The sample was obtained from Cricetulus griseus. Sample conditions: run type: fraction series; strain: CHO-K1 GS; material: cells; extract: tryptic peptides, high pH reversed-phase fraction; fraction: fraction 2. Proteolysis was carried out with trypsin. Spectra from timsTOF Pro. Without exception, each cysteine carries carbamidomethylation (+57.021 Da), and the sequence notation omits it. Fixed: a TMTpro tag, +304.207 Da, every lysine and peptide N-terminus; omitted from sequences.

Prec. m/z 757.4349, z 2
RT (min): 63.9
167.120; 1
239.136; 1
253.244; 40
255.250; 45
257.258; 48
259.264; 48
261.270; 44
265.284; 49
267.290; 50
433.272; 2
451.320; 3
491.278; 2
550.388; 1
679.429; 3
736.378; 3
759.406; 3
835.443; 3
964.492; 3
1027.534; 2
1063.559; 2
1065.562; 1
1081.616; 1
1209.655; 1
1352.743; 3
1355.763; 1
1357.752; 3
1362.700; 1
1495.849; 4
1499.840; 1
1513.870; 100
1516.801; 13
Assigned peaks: b(1)+ 433.272 | y(1)+ 451.320 | y(3)+ 679.429 | b(5)+ 835.443 | b(7)+ 1063.559 | prec+ 1513.870
Interpretation: QSLDSVEK
P(correct): 0.80
Other possibilities: QSLDSEVK (confidence 0.05)
These differ by one swap of neighbours.
Precursor neutral mass: 1512.855 Da